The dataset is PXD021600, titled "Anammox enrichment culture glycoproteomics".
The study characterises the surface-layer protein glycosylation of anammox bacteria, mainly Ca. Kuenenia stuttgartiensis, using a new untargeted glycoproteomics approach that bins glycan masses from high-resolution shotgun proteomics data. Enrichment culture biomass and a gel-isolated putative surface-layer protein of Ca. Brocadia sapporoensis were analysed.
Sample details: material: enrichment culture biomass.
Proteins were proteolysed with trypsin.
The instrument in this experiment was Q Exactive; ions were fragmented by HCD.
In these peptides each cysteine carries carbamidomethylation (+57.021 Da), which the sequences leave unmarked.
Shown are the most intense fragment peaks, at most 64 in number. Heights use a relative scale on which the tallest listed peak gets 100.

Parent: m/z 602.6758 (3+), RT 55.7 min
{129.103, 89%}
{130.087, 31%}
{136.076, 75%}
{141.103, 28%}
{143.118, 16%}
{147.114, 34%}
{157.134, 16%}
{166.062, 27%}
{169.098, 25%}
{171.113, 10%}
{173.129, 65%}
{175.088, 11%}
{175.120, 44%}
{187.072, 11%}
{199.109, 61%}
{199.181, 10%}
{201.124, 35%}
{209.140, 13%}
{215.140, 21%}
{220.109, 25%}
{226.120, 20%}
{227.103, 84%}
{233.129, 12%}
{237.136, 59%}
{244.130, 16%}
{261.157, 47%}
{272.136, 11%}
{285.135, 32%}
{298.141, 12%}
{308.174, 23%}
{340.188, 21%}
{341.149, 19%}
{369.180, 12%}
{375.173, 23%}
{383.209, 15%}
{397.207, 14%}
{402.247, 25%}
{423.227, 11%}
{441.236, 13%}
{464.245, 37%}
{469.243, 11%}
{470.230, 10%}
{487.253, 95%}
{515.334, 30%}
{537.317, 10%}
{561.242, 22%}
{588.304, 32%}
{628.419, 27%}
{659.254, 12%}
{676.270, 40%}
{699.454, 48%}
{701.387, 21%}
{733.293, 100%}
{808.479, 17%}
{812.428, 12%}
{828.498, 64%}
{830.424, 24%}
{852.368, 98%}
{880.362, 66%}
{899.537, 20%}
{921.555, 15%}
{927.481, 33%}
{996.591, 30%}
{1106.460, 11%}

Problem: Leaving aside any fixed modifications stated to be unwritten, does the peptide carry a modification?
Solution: No, there is none to report.

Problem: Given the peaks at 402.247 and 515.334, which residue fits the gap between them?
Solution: The spacing of 113.087 matches leucine or isoleucine (L/I), whose residue mass is 113.084.

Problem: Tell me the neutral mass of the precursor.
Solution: 1805.006 Da, which is the difference m/z − 1.00728 multiplied by 3.

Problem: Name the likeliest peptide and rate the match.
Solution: VHAKPYNPAEALLLNR [very strong]

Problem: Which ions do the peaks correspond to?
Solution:
y1	175.120
y3	402.247
y4	515.334
y5	628.419
y6	699.454
y7	828.498
y8	899.537
y9	996.591
b2	237.136
b3	308.174
y2-NH3	272.136
b6-NH3 2+	340.188
b7-NH3 2+	397.207
a2	209.140
PAE internal	298.141
PAEA internal	369.180
Imm-Y	136.076

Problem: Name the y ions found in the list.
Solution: y1, y3, y4, y5, y6, y7, y8 and y9.

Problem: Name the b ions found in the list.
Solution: b2 and b3.

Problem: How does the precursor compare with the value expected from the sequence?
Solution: m/z calculated: 602.6722. Resulting error: +6.0 ppm.

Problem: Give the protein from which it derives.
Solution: Similar to methionyl-tRNA formyltransferase (fmt, Q1PVV8, Kuenenia stuttgartiensis), residues 224 to 239.